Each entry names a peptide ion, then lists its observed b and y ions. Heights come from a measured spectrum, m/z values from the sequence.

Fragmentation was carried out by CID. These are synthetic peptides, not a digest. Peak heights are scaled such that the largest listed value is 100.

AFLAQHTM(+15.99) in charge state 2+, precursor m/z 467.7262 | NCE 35
166.053   20 = y1,
219.113   50 = b2,
267.101   5 = y2,
332.197   31 = b3,
358.673   41 = y6++,
403.234   18 = b4,
404.160   17 = y3,
432.208   14 = y7++,
531.293   7 = b5,
532.218   27 = y4,
603.255   67 = y5,
668.352   6 = b6,
716.340   100 = y6,
769.399   17 = b7

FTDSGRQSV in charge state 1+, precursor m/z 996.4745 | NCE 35
546.299   2 = y5,
633.331   100 = y6,
664.305   12 = b6,
748.358   5 = y7,
792.363   3 = b7,
879.396   4 = b8

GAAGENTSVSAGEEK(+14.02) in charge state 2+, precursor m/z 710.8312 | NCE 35
257.124   1 = b4,
290.171   10 = y2,
386.167   7 = b5,
419.214   2 = y3,
476.235   25 = y4,
500.210   5 = b6,
518.251   1 = y10++,
547.272   21 = y5,
582.773   13 = y11++,
601.258   10 = b7,
611.283   8 = y12++,
634.304   100 = y6,
646.802   35 = y13++,
682.320   1 = y14++,
688.290   6 = b8,
733.373   33 = y7,
787.358   16 = b9,
820.405   59 = y8,
874.390   5 = b10,
921.452   38 = y9,
945.427   6 = b11,
1002.449   1 = b12,
1035.495   46 = y10,
1131.491   5 = b13,
1164.538   7 = y11,
1221.559   8 = y12,
1260.534   3 = b14

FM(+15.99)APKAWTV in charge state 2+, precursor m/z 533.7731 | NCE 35
219.134   18 = y2,
295.111   49 = b2,
296.152   5 = b5++,
302.676   6 = y5++,
366.148   31 = b3,
386.721   2 = y7++,
405.213   3 = y3,
424.710   5 = b7++,
460.239   7 = y8++,
463.201   1 = b4,
475.234   61 = b8++,
476.250   25 = y4,
591.296   2 = b5,
604.345   3 = y5,
662.333   5 = b6,
701.398   58 = y6,
772.435   100 = y7,
848.412   35 = b7,
919.471   6 = y8,
949.460   25 = b8

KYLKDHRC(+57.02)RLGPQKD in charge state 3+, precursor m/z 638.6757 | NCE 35
262.140   3 = y2,
292.166   3 = b2,
405.250   6 = b3,
407.233   3 = y7++,
471.269   1 = b7++,
487.251   3 = y4,
533.345   8 = b4,
544.273   3 = y5,
551.285   6 = b8++,
565.298   4 = y9++,
629.335   7 = b9++,
633.828   15 = y10++,
648.372   30 = b5,
657.357   3 = y6,
691.341   11 = y11++,
714.388   3 = b11++,
755.389   11 = y12++,
762.914   6 = b12++,
811.931   48 = y13++,
813.458   13 = y7,
826.944   58 = b13++,
893.462   100 = y14++,
973.488   4 = y8

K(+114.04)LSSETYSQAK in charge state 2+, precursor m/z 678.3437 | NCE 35
218.150   3 = y2,
346.208   2 = y3,
356.229   23 = b2,
413.701   1 = y7++,
433.241   9 = y4,
443.261   10 = b3,
530.293   3 = b4,
596.304   9 = y5,
605.291   3 = b10++,
659.336   9 = b5,
697.352   15 = y6,
760.384   4 = b6,
826.394   8 = y7,
913.426   20 = y8,
923.447   7 = b7,
1000.458   100 = y9,
1010.479   2 = b8,
1113.542   4 = y10,
1138.537   5 = b9,
1209.575   5 = b10

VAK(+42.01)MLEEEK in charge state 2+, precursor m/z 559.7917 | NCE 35
171.113   5 = b2,
276.155   9 = y2,
341.218   62 = b3,
389.686   7 = y6++,
405.198   12 = y3,
472.259   13 = b4,
474.739   100 = y7++,
510.258   28 = y8++,
534.241   29 = y4,
585.343   15 = b5,
647.325   39 = y5,
714.385   12 = b6,
778.365   97 = y6,
843.428   9 = b7,
948.471   48 = y7,
972.471   12 = b8,
1019.508   10 = y8

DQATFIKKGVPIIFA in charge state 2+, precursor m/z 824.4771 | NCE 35
237.123   1 = y2,
244.093   11 = b2,
315.130   12 = b3,
350.207   6 = y3,
402.716   1 = b7++,
416.178   12 = b4,
466.764   2 = b8++,
495.274   2 = b9++,
543.358   1 = y10++,
544.809   30 = b10++,
560.344   48 = y5,
563.246   7 = b5,
593.335   2 = b11++,
616.892   3 = y11++,
649.877   15 = b12++,
659.413   16 = y6,
667.416   13 = y12++,
676.330   18 = b6,
702.934   8 = y13++,
706.419   57 = b13++,
716.434   5 = y7,
766.964   76 = y14++,
779.953   51 = b14++,
804.425   2 = b7,
844.529   15 = y8,
932.520   14 = b8,
972.624   27 = y9,
989.541   7 = b9,
1085.708   17 = y10,
1088.610   100 = b10,
1185.663   2 = b11,
1232.776   12 = y11,
1298.747   13 = b12,
1333.824   6 = y12,
1404.861   3 = y13,
1411.831   5 = b13

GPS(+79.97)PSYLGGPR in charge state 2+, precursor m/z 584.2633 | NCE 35
175.119   2 = y1,
272.172   4 = y2,
322.080   40 = b3,
329.193   8 = y3,
331.685   2 = y6++,
386.215   32 = y4,
419.133   1 = b4,
423.727   14 = y8++,
499.299   23 = y5,
506.165   3 = b5,
507.226   5 = y9++,
555.753   13 = y10++,
662.362   20 = y6,
669.228   2 = b6,
749.394   4 = y7,
782.312   3 = b7,
839.333   2 = b8,
846.447   100 = y8,
1013.445   3 = y9

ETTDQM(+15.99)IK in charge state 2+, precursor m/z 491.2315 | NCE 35
147.113   40 = y1,
231.098   14 = b2,
260.197   45 = y2,
268.149   12 = y4++,
332.145   3 = b3,
376.186   95 = y6++,
407.232   100 = y3,
426.710   26 = y7++,
447.172   34 = b4,
535.291   66 = y4,
575.231   22 = b5,
650.318   60 = y5,
722.266   7 = b6,
751.365   42 = y6,
835.350   29 = b7,
852.413   18 = y7

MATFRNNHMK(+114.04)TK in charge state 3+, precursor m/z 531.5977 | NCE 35
203.085   5 = b2,
248.160   2 = y2,
304.133   2 = b3,
379.703   6 = y5++,
436.724   2 = y6++,
486.727   18 = b8++,
490.298   14 = y3,
493.745   8 = y7++,
552.247   6 = b9++,
571.796   5 = y8++,
607.302   1 = b5,
621.339   20 = y4,
645.330   13 = y9++,
673.316   5 = b10++,
695.854   100 = y10++,
721.345   4 = b6,
723.840   10 = b11++,
731.373   40 = y11++,
758.398   2 = y5,
835.388   4 = b7,
972.447   1 = b8

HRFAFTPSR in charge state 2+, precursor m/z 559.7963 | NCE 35
175.119   16 = y1,
262.151   3 = y2,
294.167   24 = b2,
330.174   2 = b5++,
359.204   15 = y3,
380.698   2 = b6++,
413.216   4 = y7++,
429.224   5 = b7++,
441.236   5 = b3,
460.251   11 = y4,
472.741   6 = b8++,
491.267   21 = y8++,
512.273   8 = b4,
607.320   10 = y5,
659.341   20 = b5,
678.357   22 = y6,
760.389   19 = b6,
825.425   100 = y7,
857.442   3 = b7,
944.474   14 = b8

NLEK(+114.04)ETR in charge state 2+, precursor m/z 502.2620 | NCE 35
175.119   16 = y1,
228.134   25 = b2,
276.167   50 = y2,
300.161   1 = b4++,
324.177   2 = y4++,
357.177   31 = b3,
364.682   4 = b5++,
388.698   34 = y5++,
405.209   49 = y3,
415.206   7 = b6++,
445.241   100 = y6++,
599.315   22 = b4,
647.347   59 = y4,
728.357   24 = b5,
776.390   65 = y5,
829.405   11 = b6,
889.474   4 = y6